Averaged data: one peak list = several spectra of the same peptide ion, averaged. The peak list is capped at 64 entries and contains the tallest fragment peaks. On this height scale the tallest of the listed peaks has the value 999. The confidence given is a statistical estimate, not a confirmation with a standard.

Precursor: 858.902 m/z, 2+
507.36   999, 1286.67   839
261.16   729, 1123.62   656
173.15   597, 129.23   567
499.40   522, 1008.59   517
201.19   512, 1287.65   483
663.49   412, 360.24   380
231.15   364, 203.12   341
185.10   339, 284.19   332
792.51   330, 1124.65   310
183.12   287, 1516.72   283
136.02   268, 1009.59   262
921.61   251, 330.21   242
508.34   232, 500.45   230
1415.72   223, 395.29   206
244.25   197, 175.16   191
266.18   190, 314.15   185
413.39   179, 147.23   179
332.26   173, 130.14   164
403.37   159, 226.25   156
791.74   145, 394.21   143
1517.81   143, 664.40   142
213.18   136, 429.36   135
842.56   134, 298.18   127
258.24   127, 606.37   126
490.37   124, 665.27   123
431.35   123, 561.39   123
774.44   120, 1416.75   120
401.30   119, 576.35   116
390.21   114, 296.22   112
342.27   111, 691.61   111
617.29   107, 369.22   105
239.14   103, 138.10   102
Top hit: VTTEYDSEEGVFVNK [secure]
Mods: none; Chemical formula: C75H113N17O29; Cleavages seen: 13 of 14; Residues whose order the peaks leave open: V1-T2
Peak annotations: {"147.23": "y1", "261.16": "y2", "360.24": "y3", "507.36": "y4", "606.37": "y5", "663.49": "y6", "792.51": "y7", "921.61": "y8", "1008.59": "y9", "1123.62": "y10", "1286.67": "y11", "1415.72": "y12", "1516.72": "y13", "201.19": "b2", "431.35": "b4", "129.23": "y1-H2O", "244.25": "y2-NH3", "342.27": "y3-H2O", "490.37": "y4-NH3", "774.44": "y7-H2O", "183.12": "b2-H2O", "284.19": "b3-H2O", "413.39": "b4-H2O", "576.35": "b5-H2O", "173.15": "a2", "403.37": "a4", "136.02": "imm. Y", "508.34": "y4 M+1", "664.40": "y6 M+1", "1009.59": "y9 M+1", "1124.65": "y10 M+1", "1287.65": "y11 M+1", "1416.75": "y12 M+1", "1517.81": "y13 M+1"}

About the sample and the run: Source organism: Zea mays. The spectra were recorded with HCD fragmentation. Low-resolution MS/MS; allow 0.5 m/z on fragment masses.